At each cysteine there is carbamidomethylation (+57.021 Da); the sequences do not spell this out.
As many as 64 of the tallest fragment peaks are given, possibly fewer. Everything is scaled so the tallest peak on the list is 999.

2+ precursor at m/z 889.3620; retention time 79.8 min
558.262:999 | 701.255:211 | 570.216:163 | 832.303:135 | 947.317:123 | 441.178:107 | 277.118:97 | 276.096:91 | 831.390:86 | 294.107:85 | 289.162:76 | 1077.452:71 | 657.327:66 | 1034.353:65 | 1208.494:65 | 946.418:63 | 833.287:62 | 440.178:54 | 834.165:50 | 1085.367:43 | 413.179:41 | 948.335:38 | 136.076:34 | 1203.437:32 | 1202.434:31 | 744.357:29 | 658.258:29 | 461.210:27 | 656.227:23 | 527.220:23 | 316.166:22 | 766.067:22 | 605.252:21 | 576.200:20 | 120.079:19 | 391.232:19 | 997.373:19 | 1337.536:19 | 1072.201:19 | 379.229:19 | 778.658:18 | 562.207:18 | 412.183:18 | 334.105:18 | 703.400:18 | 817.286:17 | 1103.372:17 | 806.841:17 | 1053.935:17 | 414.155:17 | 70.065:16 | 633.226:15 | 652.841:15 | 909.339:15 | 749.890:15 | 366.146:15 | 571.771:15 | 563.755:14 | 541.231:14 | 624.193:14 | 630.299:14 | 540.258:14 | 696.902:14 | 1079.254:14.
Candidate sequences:
- [+43.0058]-SYFEMMDSSVPGDNR | 90%
Molecular formula: C73H108N20O28S2
Precursor mass error: +0.6 ppm
Bonds covered: 11 of 14
Protein match: PHA granule-associated protein PhaP (phaP, I3R9Z2)
Species: Haloferax mediterranei
Precursor neutral mass: 1776.709 Da
Order not fixed by the main ion series: S1-Y2, G12-D13, N14-R15
Assigned peaks:
558.262:999 y5 | 701.255:211 b5 | 570.216:163 b4 | 832.303:135 b6 | 947.317:123 b7 | 441.178:107 b3 | 277.118:97 internal FE | 276.096:91 b2-H2O | 831.390:86 y8 | 294.107:85 b2 | 289.162:76 y2 | 1077.452:71 y10 | 657.327:66 y6 | 1034.353:65 b8 | 1208.494:65 y11 | 946.418:63 y9 | 833.287:62 ? | 440.178:54 internal YFE | 834.165:50 ? | 1085.367:43 ? | 413.179:41 a3 | 948.335:38 ? | 136.076:34 Y immonium | 1203.437:32 b10-H2O iso1 | 1202.434:31 b10-H2O | 744.357:29 y7 | 658.258:29 ? | 461.210:27 y4 | 656.227:23 ? | 527.220:23 ? | 316.166:22 ? | 766.067:22 ? | 605.252:21 ? | 576.200:20 ? | 120.079:19 F immonium | 391.232:19 ? | 997.373:19 ? | 1337.536:19 y12 | 1072.201:19 ? | 379.229:19 ? | 778.658:18 ? | 562.207:18 ? | 412.183:18 ? | 334.105:18 internal MDS | 703.400:18 ? | 817.286:17 ? | 1103.372:17 b9-H2O | 806.841:17 ? | 1053.935:17 ? | 414.155:17 ? | 70.065:16 P immonium | 633.226:15 ? | 652.841:15 ? | 909.339:15 ? | 749.890:15 ? | 366.146:15 ? | 571.771:15 ? | 563.755:14 ? | 541.231:14 y5-NH3 | 624.193:14 ? | 630.299:14 ? | 540.258:14 ? | 696.902:14 ? | 1079.254:14 ?.

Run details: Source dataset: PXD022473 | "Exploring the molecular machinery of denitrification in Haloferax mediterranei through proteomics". The biological material was derived from Haloferax mediterranei ATCC 33500. Conditions of this sample: strain: R-4 (ATCC 33500); material: membrane fraction (detergent micelles); genotype: wild type; treatment: anaerobic with 50 mM nitrate (denitrifying); time: 6 days anaerobic incubation; medium: 20% salt water with 0.5% yeast extract; extract: Triton X-100 solubilised membrane proteins; method: reversed-phase peptide LC, positive ESI QTOF, Auto MS/MS. The peptides result from digestion with trypsin. Ions fragmented via CID.